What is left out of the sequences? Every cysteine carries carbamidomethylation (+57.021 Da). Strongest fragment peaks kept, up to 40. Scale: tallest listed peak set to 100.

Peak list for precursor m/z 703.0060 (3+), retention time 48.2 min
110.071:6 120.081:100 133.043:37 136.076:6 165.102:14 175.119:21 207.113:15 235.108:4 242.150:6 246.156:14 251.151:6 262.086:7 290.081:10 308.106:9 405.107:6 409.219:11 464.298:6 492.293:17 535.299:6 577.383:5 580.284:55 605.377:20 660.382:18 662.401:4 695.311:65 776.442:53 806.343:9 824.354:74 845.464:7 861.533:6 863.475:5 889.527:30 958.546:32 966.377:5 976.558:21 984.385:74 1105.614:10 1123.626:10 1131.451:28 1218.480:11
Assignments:
175.119,y1 +R
246.156,y2 +A
409.219,y3 +Y
580.284,y5 +GN
695.311,y6 +D
824.354,y7 +E
984.385,y8 +C
1131.451,y9 +F
1218.480,y10 +S
242.150,b3 +AGI
492.293,b5 +LH
605.377,b6 +L
662.401,b7 +G
776.442,b8 +N
889.527,b9 +I
976.558,b10 +S
1123.626,b11 +F
806.343,y7-H2O
966.377,y8-H2O
958.546,b10-H2O
1105.614,b11-H2O
464.298,a5
577.383,a6
861.533,a9
207.113,int. SF-CO
235.108,int. SF
251.151,int. LH
262.086,int. CE-CO
290.081,int. CE
308.106,int. FC
405.107,int. CED
110.071,imm. H
120.081,imm. F
133.043,imm. C(cam)
136.076,imm. Y
Top hit: AGILHLGNISFCEDGNYAR (confident, 99%)
Modified residues: only the fixed ones | Formula: C91H139N27O29S | Theoretical neutral mass: 2105.9953 Da | Error: +0.4 ppm | Matched intensity: 94% | Protein match: Unconventional myosin-If (MYO1F, O00160) | Location: 278-296 | Taxon: Homo sapiens | Stretches of unproven order: A1-I3, L4-H5, G15-N16

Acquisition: The sample derives from Homo sapiens. Tandem mass spectra were obtained by HCD.